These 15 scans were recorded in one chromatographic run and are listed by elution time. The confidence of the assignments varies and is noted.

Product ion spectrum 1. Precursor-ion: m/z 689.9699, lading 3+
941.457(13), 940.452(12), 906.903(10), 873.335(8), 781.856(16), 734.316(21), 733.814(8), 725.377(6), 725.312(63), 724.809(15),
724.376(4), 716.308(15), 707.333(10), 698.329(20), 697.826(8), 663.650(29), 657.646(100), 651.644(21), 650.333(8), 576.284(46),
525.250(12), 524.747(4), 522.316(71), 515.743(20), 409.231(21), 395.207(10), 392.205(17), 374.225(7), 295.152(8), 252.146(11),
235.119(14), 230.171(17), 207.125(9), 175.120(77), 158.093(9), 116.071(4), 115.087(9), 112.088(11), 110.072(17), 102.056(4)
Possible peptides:
- [TMT6plex]-GSSDGRGS[Phospho]DSESDLPHR: 98%
Peak identities:
941.457(13) [y_8 isotope], 940.452(12) [y_8], 906.903(10) [?], 873.335(8) [?], 781.856(16) [?], 734.316(21) [?], 733.814(8) [?], 725.377(6) [?], 725.312(63) [?], 724.809(15) [b_13-H3PO4 2+],
724.376(4) [y_6], 716.308(15) [?], 707.333(10) [?], 698.329(20) [?], 697.826(8) [y_13-H3PO4 2+], 663.650(29) [?], 657.646(100) [?], 651.644(21) [?], 650.333(8) [?], 576.284(46) [b_4],
525.250(12) [?], 524.747(4) [?], 522.316(71) [y_4], 515.743(20) [b_9-H3PO4 2+], 409.231(21) [y_3], 395.207(10) [b_6 2+], 392.205(17) [y_3-NH3], 374.225(7) [b_2], 295.152(8) [y_2-NH3], 252.146(11) [?],
235.119(14) [int. PH], 230.171(17) [cleaved tag], 207.125(9) [int. PH-CO], 175.120(77) [y_1], 158.093(9) [y_1-NH3], 116.071(4) [?], 115.087(9) [?], 112.088(11) [imm(R-NH3)], 110.072(17) [imm(H)], 102.056(4) [imm(E)]

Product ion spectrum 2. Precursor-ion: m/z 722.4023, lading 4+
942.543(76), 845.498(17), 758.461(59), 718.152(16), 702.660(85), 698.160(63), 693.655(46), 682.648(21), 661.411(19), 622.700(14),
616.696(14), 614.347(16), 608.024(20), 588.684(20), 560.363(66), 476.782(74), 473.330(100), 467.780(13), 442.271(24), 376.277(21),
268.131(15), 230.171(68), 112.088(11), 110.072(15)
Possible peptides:
- [TMT6plex]-AQGQIRS[Phospho]PTK[TMT6plex]THTPSPTSPK[TMT6plex]: 90%
Peak identities:
942.543(76) [y_7], 845.498(17) [y_6], 758.461(59) [y_5], 718.152(16) [precursor-NH3 4+], 702.660(85) [?], 698.160(63) [?], 693.655(46) [?], 682.648(21) [?], 661.411(19) [y_4], 622.700(14) [?],
616.696(14) [?], 614.347(16) [b_4], 608.024(20) [?], 588.684(20) [?], 560.363(66) [y_3], 476.782(74) [b_7-H3PO4 2+], 473.330(100) [y_2], 467.780(13) [?], 442.271(24) [b_6 2+], 376.277(21) [y_1],
268.131(15) [?], 230.171(68) [cleaved tag], 112.088(11) [imm(R-NH3)], 110.072(15) [imm(H)]

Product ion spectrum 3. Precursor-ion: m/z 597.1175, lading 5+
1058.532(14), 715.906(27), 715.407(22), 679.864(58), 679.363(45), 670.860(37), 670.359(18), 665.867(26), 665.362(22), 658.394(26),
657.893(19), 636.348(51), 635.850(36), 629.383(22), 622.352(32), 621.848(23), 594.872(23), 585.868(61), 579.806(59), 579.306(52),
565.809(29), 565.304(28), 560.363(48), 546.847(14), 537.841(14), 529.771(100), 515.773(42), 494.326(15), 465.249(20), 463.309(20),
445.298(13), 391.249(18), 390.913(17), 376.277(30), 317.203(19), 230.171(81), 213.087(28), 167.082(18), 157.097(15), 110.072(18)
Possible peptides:
- [TMT6plex]-SPERTEEVLSPDGSPSK[TMT6plex]S[Phospho]PSK[TMT6plex]: 85%
- [TMT6plex]-SPERTEEVLSPDGS[Phospho]PSK[TMT6plex]SPSK[TMT6plex]: 5%
- [TMT6plex]-SPERTEEVLSPDGSPS[Phospho]K[TMT6plex]SPSK[TMT6plex]: 5%
Localization is not certain.
Peak identities (first sequence):
1058.532(14) [b_7], 715.906(27) [y_10-H3PO4 2+ isotope], 715.407(22) [y_10-H3PO4 2+], 679.864(58) [b_10 2+ isotope], 679.363(45) [b_10 2+], 670.860(37) [?], 670.359(18) [b_10-H2O 2+], 665.867(26) [?], 665.362(22) [?], 658.394(26) [y_9-H3PO4 2+ isotope],
657.893(19) [y_9-H3PO4 2+], 636.348(51) [b_9 2+ isotope], 635.850(36) [b_9 2+], 629.383(22) [y_4-H3PO4], 622.352(32) [?], 621.848(23) [?], 594.872(23) [?], 585.868(61) [y_7-H3PO4 2+], 579.806(59) [b_8 2+ isotope], 579.306(52) [b_8 2+],
565.809(29) [?], 565.304(28) [?], 560.363(48) [y_3], 546.847(14) [?], 537.841(14) [?], 529.771(100) [b_7 2+], 515.773(42) [?], 494.326(15) [?], 465.249(20) [b_6 2+], 463.309(20) [y_2],
445.298(13) [y_2-H2O], 391.249(18) [?], 390.913(17) [?], 376.277(30) [y_1], 317.203(19) [b_1], 230.171(81) [cleaved tag], 213.087(28) [int. PD], 167.082(18) [?], 157.097(15) [?], 110.072(18) [?]

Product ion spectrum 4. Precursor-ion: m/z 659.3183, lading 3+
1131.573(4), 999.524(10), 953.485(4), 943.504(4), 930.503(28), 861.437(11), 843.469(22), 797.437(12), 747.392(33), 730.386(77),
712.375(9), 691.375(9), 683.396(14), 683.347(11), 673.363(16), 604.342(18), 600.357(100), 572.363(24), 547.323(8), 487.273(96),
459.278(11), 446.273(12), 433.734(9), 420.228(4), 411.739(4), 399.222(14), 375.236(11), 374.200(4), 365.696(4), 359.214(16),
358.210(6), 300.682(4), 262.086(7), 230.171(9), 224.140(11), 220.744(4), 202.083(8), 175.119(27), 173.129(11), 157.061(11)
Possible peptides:
- [TMT6plex]-EQLM[Oxidation]NSSLGS[Phospho]GTASLR: 99%
Peak identities:
1131.573(4) [?], 999.524(10) [?], 953.485(4) [?], 943.504(4) [?], 930.503(28) [y_10-H3PO4], 861.437(11) [b_5], 843.469(22) [y_9-H3PO4], 797.437(12) [b_5-CH4SO], 747.392(33) [b_4], 730.386(77) [y_8-H3PO4],
712.375(9) [?], 691.375(9) [?], 683.396(14) [b_4-CH4SO], 683.347(11) [?], 673.363(16) [y_7-H3PO4], 604.342(18) [y_6], 600.357(100) [b_3], 572.363(24) [a_3], 547.323(8) [y_5], 487.273(96) [b_2],
459.278(11) [a_2], 446.273(12) [y_4], 433.734(9) [?], 420.228(4) [?], 411.739(4) [?], 399.222(14) [?], 375.236(11) [y_3], 374.200(4) [?], 365.696(4) [y_8-H3PO4 2+], 359.214(16) [b_1],
358.210(6) [y_3-NH3], 300.682(4) [?], 262.086(7) [int. M[Oxidation]N], 230.171(9) [cleaved tag], 224.140(11) [?], 220.744(4) [?], 202.083(8) [int. NS], 175.119(27) [y_1], 173.129(11) [?], 157.061(11) [?]

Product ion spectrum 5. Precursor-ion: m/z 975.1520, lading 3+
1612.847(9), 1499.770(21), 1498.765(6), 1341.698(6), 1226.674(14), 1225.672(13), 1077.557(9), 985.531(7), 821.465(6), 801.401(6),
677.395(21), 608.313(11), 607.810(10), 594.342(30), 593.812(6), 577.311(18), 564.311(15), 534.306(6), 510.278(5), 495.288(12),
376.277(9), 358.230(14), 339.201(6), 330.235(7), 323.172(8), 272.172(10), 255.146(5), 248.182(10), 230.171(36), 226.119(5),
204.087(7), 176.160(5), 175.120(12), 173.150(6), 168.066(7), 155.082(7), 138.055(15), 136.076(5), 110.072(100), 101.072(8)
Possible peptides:
- [TMT6plex]-QHS[Phospho]LPSSEHLGTDGALYQVPPQPR: 95%
Peak identities:
1612.847(9) [?], 1499.770(21) [?], 1498.765(6) [y_14], 1341.698(6) [?], 1226.674(14) [y_11 isotope], 1225.672(13) [y_11], 1077.557(9) [b_8-H3PO4], 985.531(7) [?], 821.465(6) [y_7], 801.401(6) [?],
677.395(21) [b_4-H3PO4], 608.313(11) [b_9-H3PO4 2+ isotope], 607.810(10) [b_9-H3PO4 2+], 594.342(30) [y_5], 593.812(6) [?], 577.311(18) [y_5-NH3], 564.311(15) [b_3-H3PO4], 534.306(6) [?], 510.278(5) [?], 495.288(12) [b_2],
376.277(9) [?], 358.230(14) [b_1], 339.201(6) [b_4-H3PO4 2+], 330.235(7) [a_1], 323.172(8) [int. PPQ], 272.172(10) [y_2], 255.146(5) [y_2-NH3], 248.182(10) [?], 230.171(36) [cleaved tag], 226.119(5) [int. PQ],
204.087(7) [?], 176.160(5) [?], 175.120(12) [y_1], 173.150(6) [?], 168.066(7) [?], 155.082(7) [?], 138.055(15) [?], 136.076(5) [imm(Y)], 110.072(100) [imm(H)], 101.072(8) [imm(Q)]

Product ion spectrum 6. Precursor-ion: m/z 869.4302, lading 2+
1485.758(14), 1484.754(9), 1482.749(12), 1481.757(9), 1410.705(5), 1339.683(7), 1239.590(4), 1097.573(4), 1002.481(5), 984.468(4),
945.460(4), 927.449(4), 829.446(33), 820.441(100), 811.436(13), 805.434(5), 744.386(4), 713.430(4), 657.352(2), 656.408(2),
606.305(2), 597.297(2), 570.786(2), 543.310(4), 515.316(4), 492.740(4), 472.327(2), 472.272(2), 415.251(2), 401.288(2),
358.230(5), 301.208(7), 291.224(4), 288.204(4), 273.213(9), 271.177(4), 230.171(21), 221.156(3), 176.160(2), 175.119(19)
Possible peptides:
- [TMT6plex]-AGGGAGGSGGS[Phospho]GPSAILR: 95%
Peak identities:
1485.758(14) [?], 1484.754(9) [?], 1482.749(12) [?], 1481.757(9) [?], 1410.705(5) [?], 1339.683(7) [y_17-H3PO4], 1239.590(4) [b_15-H3PO4], 1097.573(4) [y_13-H3PO4], 1002.481(5) [?], 984.468(4) [b_12-H3PO4],
945.460(4) [?], 927.449(4) [b_11-H3PO4], 829.446(33) [?], 820.441(100) [precursor-H3PO4 2+], 811.436(13) [?], 805.434(5) [?], 744.386(4) [b_8], 713.430(4) [y_7], 657.352(2) [b_7], 656.408(2) [y_6],
606.305(2) [?], 597.297(2) [?], 570.786(2) [?], 543.310(4) [b_5], 515.316(4) [a_5], 492.740(4) [?], 472.327(2) [y_4], 472.272(2) [b_4], 415.251(2) [b_3], 401.288(2) [y_3],
358.230(5) [b_2], 301.208(7) [b_1], 291.224(4) [?], 288.204(4) [y_2], 273.213(9) [a_1], 271.177(4) [y_2-NH3], 230.171(21) [cleaved tag], 221.156(3) [?], 176.160(2) [?], 175.119(19) [y_1]

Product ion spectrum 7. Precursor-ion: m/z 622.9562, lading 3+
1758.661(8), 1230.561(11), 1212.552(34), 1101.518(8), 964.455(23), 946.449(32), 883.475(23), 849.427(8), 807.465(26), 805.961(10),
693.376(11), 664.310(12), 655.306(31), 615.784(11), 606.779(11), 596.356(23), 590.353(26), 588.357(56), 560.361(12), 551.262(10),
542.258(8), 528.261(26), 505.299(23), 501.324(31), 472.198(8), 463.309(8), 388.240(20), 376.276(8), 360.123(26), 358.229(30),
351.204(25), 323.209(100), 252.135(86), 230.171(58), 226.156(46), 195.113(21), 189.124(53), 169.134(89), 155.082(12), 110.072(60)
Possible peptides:
- [TMT6plex]-QFSTS[Phospho]SDHEPPGVLG: 55%
- [TMT6plex]-QFSTSS[Phospho]DHEPPGVLG: 30%
- [TMT6plex]-QFS[Phospho]TSSDHEPPGVLG: 5%
Localization is not certain.
Peak identities (first sequence):
1758.661(8) [?], 1230.561(11) [b_9-H3PO4], 1212.552(34) [?], 1101.518(8) [b_8-H3PO4], 964.455(23) [b_7-H3PO4], 946.449(32) [?], 883.475(23) [?], 849.427(8) [b_6-H3PO4], 807.465(26) [?], 805.961(10) [?],
693.376(11) [b_4], 664.310(12) [b_10-H3PO4 2+], 655.306(31) [?], 615.784(11) [b_9-H3PO4 2+], 606.779(11) [?], 596.356(23) [?], 590.353(26) [?], 588.357(56) [?], 560.361(12) [?], 551.262(10) [b_8-H3PO4 2+],
542.258(8) [?], 528.261(26) [?], 505.299(23) [b_2], 501.324(31) [?], 472.198(8) [?], 463.309(8) [?], 388.240(20) [?], 376.276(8) [?], 360.123(26) [?], 358.229(30) [b_1],
351.204(25) [int. PPGV], 323.209(100) [?], 252.135(86) [int. PPG], 230.171(58) [cleaved tag], 226.156(46) [?], 195.113(21) [?], 189.124(53) [y_2], 169.134(89) [?], 155.082(12) [?], 110.072(60) [imm(H)]

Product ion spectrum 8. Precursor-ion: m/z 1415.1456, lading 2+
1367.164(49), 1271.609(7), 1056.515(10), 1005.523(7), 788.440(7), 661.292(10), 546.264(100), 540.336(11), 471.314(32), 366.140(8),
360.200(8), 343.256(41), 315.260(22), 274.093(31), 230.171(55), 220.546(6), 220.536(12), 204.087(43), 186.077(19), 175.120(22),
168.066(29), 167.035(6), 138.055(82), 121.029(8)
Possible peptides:
- [TMT6plex]-LQSTEFS[Phospho]PSGSEAGSPGLQNGEGQR: 45%
- [TMT6plex]-LQS[Phospho]TEFSPSGSEAGSPGLQNGEGQR: 15%
- [TMT6plex]-LQSTEFSPSGSEAGS[Phospho]PGLQNGEGQR: 10%
- [TMT6plex]-LQSTEFSPSGS[Phospho]EAGSPGLQNGEGQR: 5%
- something unlisted: 25%
Localization is not certain.
Peak identities (first sequence):
1367.164(49) [?], 1271.609(7) [?], 1056.515(10) [?], 1005.523(7) [?], 788.440(7) [b_5], 661.292(10) [?], 546.264(100) [y_5], 540.336(11) [b_3-H2O], 471.314(32) [b_2], 366.140(8) [?],
360.200(8) [y_3], 343.256(41) [b_1], 315.260(22) [a_1], 274.093(31) [?], 230.171(55) [cleaved tag], 220.546(6) [?], 220.536(12) [?], 204.087(43) [?], 186.077(19) [?], 175.120(22) [y_1],
168.066(29) [?], 167.035(6) [?], 138.055(82) [?], 121.029(8) [?]

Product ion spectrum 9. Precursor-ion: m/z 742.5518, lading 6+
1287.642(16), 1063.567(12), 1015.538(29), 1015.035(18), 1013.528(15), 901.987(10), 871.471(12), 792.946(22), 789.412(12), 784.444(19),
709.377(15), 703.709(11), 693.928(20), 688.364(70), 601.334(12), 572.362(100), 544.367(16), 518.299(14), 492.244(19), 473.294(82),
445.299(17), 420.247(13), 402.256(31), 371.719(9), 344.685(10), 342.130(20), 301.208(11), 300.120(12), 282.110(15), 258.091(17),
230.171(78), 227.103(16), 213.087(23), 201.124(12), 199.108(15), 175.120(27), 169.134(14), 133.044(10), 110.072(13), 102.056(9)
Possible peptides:
- [TMT6plex]-ATAVPDSLC[Carbamidomethyl]K[TMT6plex]T[Phospho]PEDISTPPEGTK[TMT6plex]PC[Carbamidomethyl]LQTPVTSER: 70%
- [TMT6plex]-ATAVPDSLC[Carbamidomethyl]K[TMT6plex]TPEDIST[Phospho]PPEGTK[TMT6plex]PC[Carbamidomethyl]LQTPVTSER: 10%
- something unlisted: 20%
Localization is not certain.
Peak identities (first sequence):
1287.642(16) [y_11], 1063.567(12) [y_17 2+], 1015.538(29) [y_16 2+ isotope], 1015.035(18) [y_16 2+], 1013.528(15) [y_9-NH3], 901.987(10) [y_14 2+], 871.471(12) [b_7], 792.946(22) [b_11-H3PO4 2+], 789.412(12) [y_7], 784.444(19) [b_6],
709.377(15) [y_17 3+], 703.709(11) [?], 693.928(20) [?], 688.364(70) [y_6], 601.334(12) [?], 572.362(100) [b_4], 544.367(16) [a_4], 518.299(14) [int. C[Carbamidomethyl]K[TMT6plex]], 492.244(19) [y_4], 473.294(82) [b_3],
445.299(17) [a_3], 420.247(13) [?], 402.256(31) [b_2], 371.719(9) [?], 344.685(10) [y_6 2+], 342.130(20) [int. PED], 301.208(11) [b_1], 300.120(12) [int. PDS], 282.110(15) [int. PDS-H2O], 258.091(17) [int. PC[Carbamidomethyl]],
230.171(78) [cleaved tag], 227.103(16) [int. PE], 213.087(23) [int. PD], 201.124(12) [int. SL], 199.108(15) [int. TP], 175.120(27) [y_1], 169.134(14) [?], 133.044(10) [imm(C(cam))], 110.072(13) [?], 102.056(9) [imm(E)]

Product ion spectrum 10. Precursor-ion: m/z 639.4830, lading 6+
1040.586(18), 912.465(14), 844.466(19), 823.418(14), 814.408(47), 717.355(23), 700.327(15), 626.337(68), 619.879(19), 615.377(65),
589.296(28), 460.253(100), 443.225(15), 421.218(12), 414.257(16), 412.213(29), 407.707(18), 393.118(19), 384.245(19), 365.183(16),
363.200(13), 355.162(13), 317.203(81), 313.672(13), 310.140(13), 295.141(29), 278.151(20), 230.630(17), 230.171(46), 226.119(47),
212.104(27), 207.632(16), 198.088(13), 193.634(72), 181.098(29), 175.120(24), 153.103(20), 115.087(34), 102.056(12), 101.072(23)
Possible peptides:
- [TMT6plex]-SPPDQSAVPNT[Phospho]PPST[Phospho]PVK[TMT6plex]LEEDLPQEPTSR: 55%
- [TMT6plex]-SPPDQSAVPNT[Phospho]PPS[Phospho]TPVK[TMT6plex]LEEDLPQEPTSR: 20%
- [TMT6plex]-SPPDQSAVPNTPPS[Phospho]T[Phospho]PVK[TMT6plex]LEEDLPQEPTSR: 15%
Localization is not certain.
Peak identities (first sequence):
1040.586(18) [?], 912.465(14) [b_7], 844.466(19) [?], 823.418(14) [b_6-H2O], 814.408(47) [y_7], 717.355(23) [y_6], 700.327(15) [y_6-NH3], 626.337(68) [b_4], 619.879(19) [?], 615.377(65) [?],
589.296(28) [y_5], 460.253(100) [y_4], 443.225(15) [y_4-NH3], 421.218(12) [?], 414.257(16) [b_2], 412.213(29) [?], 407.707(18) [y_7 2+], 393.118(19) [int. PNT[Phospho]], 384.245(19) [?], 365.183(16) [?],
363.200(13) [y_3], 355.162(13) [int. PQE], 317.203(81) [b_1], 313.672(13) [?], 310.140(13) [int. PPD], 295.141(29) [?], 278.151(20) [?], 230.630(17) [y_4 2+], 230.171(46) [cleaved tag], 226.119(47) [int. PQ],
212.104(27) [int. PN], 207.632(16) [?], 198.088(13) [?], 193.634(72) [?], 181.098(29) [?], 175.120(24) [y_1], 153.103(20) [?], 115.087(34) [?], 102.056(12) [imm(E)], 101.072(23) [imm(Q)]

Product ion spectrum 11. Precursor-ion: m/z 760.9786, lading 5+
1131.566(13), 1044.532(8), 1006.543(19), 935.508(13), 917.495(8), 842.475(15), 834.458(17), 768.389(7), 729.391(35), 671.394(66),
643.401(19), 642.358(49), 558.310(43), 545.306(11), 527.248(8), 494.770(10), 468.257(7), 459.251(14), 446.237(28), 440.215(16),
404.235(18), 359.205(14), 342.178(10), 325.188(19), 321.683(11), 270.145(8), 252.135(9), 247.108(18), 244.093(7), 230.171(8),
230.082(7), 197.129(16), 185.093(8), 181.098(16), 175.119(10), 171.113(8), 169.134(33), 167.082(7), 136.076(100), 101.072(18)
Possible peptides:
- [TMT6plex]-SSPGLYTAPVQDSLQPTAVS[Phospho]PTYSSDISPVSPSR: 50%
- [TMT6plex]-SSPGLYTAPVQDS[Phospho]LQPTAVSPTYSSDISPVSPSR: 15%
- [TMT6plex]-SSPGLYTAPVQDSLQPTAVSPTY[Phospho]SSDISPVSPSR: 10%
- [TMT6plex]-SSPGLYTAPVQDSLQPT[Phospho]AVSPTYSSDISPVSPSR: 5%
- something unlisted: 20%
Localization is not certain.
Peak identities (first sequence):
1131.566(13) [y_11], 1044.532(8) [y_10], 1006.543(19) [b_8], 935.508(13) [b_7], 917.495(8) [b_7-H2O], 842.475(15) [y_8], 834.458(17) [b_6], 768.389(7) [?], 729.391(35) [y_7], 671.394(66) [b_5],
643.401(19) [a_5], 642.358(49) [y_6], 558.310(43) [b_4], 545.306(11) [y_5], 527.248(8) [int. PVQDS], 494.770(10) [?], 468.257(7) [?], 459.251(14) [?], 446.237(28) [y_4], 440.215(16) [int. PVQD],
404.235(18) [b_2], 359.205(14) [y_3], 342.178(10) [y_3-NH3], 325.188(19) [int. PVQ], 321.683(11) [y_6 2+], 270.145(8) [int. TAP], 252.135(9) [int. TAP-H2O], 247.108(18) [?], 244.093(7) [int. QD], 230.171(8) [cleaved tag],
230.082(7) [?], 197.129(16) [int. PV], 185.093(8) [int. SP], 181.098(16) [?], 175.119(10) [y_1], 171.113(8) [int. GL], 169.134(33) [int. PV-CO], 167.082(7) [int. SP-H2O], 136.076(100) [imm(Y)], 101.072(18) [imm(Q)]

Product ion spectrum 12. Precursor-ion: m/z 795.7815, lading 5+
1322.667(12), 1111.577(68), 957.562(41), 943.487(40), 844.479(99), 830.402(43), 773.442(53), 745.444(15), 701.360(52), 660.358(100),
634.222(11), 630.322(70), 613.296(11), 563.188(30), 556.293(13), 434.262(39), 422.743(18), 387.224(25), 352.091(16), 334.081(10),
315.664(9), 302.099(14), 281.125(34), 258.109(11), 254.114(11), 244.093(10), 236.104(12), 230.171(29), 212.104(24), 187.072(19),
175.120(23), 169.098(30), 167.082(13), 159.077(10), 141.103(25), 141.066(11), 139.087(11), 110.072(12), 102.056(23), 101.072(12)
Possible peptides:
- [TMT6plex]-GFPELALGTQDAGSEGAADDVAPSS[Phospho]PNPALEAPTQER: 60%
- [TMT6plex]-GFPELALGTQDAGSEGAADDVAPS[Phospho]SPNPALEAPTQER: 15%
- [TMT6plex]-GFPELALGT[Phospho]QDAGSEGAADDVAPSSPNPALEAPTQER: 10%
- [TMT6plex]-GFPELALGTQDAGS[Phospho]EGAADDVAPSSPNPALEAPTQER: 10%
Localization is not certain.
Peak identities (first sequence):
1322.667(12) [y_12], 1111.577(68) [y_10], 957.562(41) [b_7], 943.487(40) [y_8], 844.479(99) [b_6], 830.402(43) [y_7], 773.442(53) [b_5], 745.444(15) [a_5], 701.360(52) [y_6], 660.358(100) [b_4],
634.222(11) [?], 630.322(70) [y_5], 613.296(11) [y_5-NH3], 563.188(30) [int. PSS[Phospho]PN], 556.293(13) [y_10 2+], 434.262(39) [b_2], 422.743(18) [?], 387.224(25) [?], 352.091(16) [int. PSS[Phospho]], 334.081(10) [int. PSS[Phospho]-H2O],
315.664(9) [y_5 2+], 302.099(14) [int. ADD], 281.125(34) [?], 258.109(11) [int. QE], 254.114(11) [?], 244.093(10) [int. QD], 236.104(12) [?], 230.171(29) [cleaved tag], 212.104(24) [int. PN], 187.072(19) [int. DA],
175.120(23) [y_1], 169.098(30) [int. AP], 167.082(13) [?], 159.077(10) [int. GT], 141.103(25) [int. AP-CO], 141.066(11) [int. GT-H2O], 139.087(11) [?], 110.072(12) [?], 102.056(23) [imm(E)], 101.072(12) [imm(Q)]

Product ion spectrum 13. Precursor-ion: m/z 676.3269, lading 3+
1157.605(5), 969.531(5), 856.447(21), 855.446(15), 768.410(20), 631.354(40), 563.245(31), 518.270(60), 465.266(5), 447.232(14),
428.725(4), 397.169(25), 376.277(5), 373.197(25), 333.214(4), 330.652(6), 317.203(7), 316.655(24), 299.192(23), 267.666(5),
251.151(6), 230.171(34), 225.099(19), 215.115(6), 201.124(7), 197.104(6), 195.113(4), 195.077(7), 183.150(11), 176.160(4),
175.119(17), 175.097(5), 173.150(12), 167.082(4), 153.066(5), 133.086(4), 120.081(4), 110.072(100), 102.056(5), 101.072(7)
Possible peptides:
- [TMT6plex]-S[Phospho]PS[Phospho]PISTLSHLAGSAGR: 95%
Peak identities:
1157.605(5) [?], 969.531(5) [?], 856.447(21) [?], 855.446(15) [y_9], 768.410(20) [y_8], 631.354(40) [y_7], 563.245(31) [b_3-H3PO4], 518.270(60) [y_6], 465.266(5) [?], 447.232(14) [y_5],
428.725(4) [?], 397.169(25) [b_1], 376.277(5) [?], 373.197(25) [?], 333.214(4) [?], 330.652(6) [?], 317.203(7) [?], 316.655(24) [?], 299.192(23) [?], 267.666(5) [?],
251.151(6) [int. HL], 230.171(34) [cleaved tag], 225.099(19) [int. SH], 215.115(6) [y_2-NH3], 201.124(7) [int. IS], 197.104(6) [int. SH-CO], 195.113(4) [?], 195.077(7) [?], 183.150(11) [?], 176.160(4) [?],
175.119(17) [y_1], 175.097(5) [?], 173.150(12) [?], 167.082(4) [?], 153.066(5) [?], 133.086(4) [?], 120.081(4) [?], 110.072(100) [imm(H)], 102.056(5) [?], 101.072(7) [?]

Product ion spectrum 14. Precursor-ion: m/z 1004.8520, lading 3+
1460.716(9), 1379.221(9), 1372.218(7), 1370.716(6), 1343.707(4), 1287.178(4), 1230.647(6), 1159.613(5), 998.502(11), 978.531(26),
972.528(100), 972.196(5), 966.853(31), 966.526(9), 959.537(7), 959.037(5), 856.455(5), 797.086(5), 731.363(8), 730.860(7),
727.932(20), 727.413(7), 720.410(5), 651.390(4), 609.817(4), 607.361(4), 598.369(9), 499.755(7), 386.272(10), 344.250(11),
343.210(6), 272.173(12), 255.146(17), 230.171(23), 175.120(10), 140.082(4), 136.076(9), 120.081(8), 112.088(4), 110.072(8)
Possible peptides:
- [TMT6plex]-RQHS[Phospho]YDTFVDLQK[TMT6plex]EEAALAPR: 99%
Peak identities:
1460.716(9) [b_10-H3PO4], 1379.221(9) [?], 1372.218(7) [?], 1370.716(6) [?], 1343.707(4) [?], 1287.178(4) [?], 1230.647(6) [?], 1159.613(5) [?], 998.502(11) [b_6-H3PO4], 978.531(26) [?],
972.528(100) [?], 972.196(5) [precursor-H3PO4 3+], 966.853(31) [?], 966.526(9) [?], 959.537(7) [y_15 2+ isotope], 959.037(5) [y_15 2+], 856.455(5) [y_8], 797.086(5) [?], 731.363(8) [b_10-H3PO4 2+ isotope], 730.860(7) [b_10-H3PO4 2+],
727.932(20) [y_11 2+], 727.413(7) [y_7], 720.410(5) [b_4-H3PO4], 651.390(4) [b_3], 609.817(4) [?], 607.361(4) [y_9 2+], 598.369(9) [y_6], 499.755(7) [b_6-H3PO4 2+], 386.272(10) [b_1], 344.250(11) [?],
343.210(6) [y_3], 272.173(12) [y_2], 255.146(17) [y_2-NH3], 230.171(23) [cleaved tag], 175.120(10) [y_1], 140.082(4) [?], 136.076(9) [imm(Y)], 120.081(8) [imm(F)], 112.088(4) [imm(R-NH3)], 110.072(8) [imm(H)]

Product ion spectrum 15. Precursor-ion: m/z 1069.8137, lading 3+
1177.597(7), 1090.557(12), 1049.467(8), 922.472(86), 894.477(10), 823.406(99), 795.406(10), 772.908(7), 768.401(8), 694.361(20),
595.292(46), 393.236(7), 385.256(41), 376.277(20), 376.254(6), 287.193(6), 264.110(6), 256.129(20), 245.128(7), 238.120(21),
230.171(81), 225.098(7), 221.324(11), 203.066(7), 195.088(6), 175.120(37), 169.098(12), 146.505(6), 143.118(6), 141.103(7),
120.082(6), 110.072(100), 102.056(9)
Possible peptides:
- [TMT6plex]-YSDVEVPASVTGHSFAS[Phospho]DGDSGTC[Carbamidomethyl]SPLR: 30%
- [TMT6plex]-YSDVEVPASVTGHS[Phospho]FASDGDSGTC[Carbamidomethyl]SPLR: 25%
- [TMT6plex]-YSDVEVPASVTGHSFASDGDSGTC[Carbamidomethyl]S[Phospho]PLR: 15%
- [TMT6plex]-YSDVEVPASVT[Phospho]GHSFASDGDSGTC[Carbamidomethyl]SPLR: 10%
- something unlisted: 20%
Localization is not certain.
Peak identities (first sequence):
1177.597(7) [b_9], 1090.557(12) [b_8], 1049.467(8) [y_10], 922.472(86) [b_6], 894.477(10) [a_6], 823.406(99) [b_5], 795.406(10) [a_5], 772.908(7) [?], 768.401(8) [?], 694.361(20) [b_4],
595.292(46) [b_3], 393.236(7) [b_1], 385.256(41) [y_3], 376.277(20) [?], 376.254(6) [?], 287.193(6) [?], 264.110(6) [?], 256.129(20) [int. PAS], 245.128(7) [?], 238.120(21) [int. PAS-H2O],
230.171(81) [cleaved tag], 225.098(7) [int. HS], 221.324(11) [?], 203.066(7) [int. SD], 195.088(6) [int. GH], 175.120(37) [y_1], 169.098(12) [int. PA], 146.505(6) [?], 143.118(6) [?], 141.103(7) [int. PA-CO],
120.082(6) [imm(F)], 110.072(100) [imm(H)], 102.056(9) [imm(E)]

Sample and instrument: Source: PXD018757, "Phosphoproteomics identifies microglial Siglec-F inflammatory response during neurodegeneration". Organism: Mus musculus. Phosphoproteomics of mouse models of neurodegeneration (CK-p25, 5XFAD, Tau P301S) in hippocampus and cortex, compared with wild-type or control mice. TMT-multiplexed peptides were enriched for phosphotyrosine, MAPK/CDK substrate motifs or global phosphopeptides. The protease used was trypsin. Frag. method: HCD.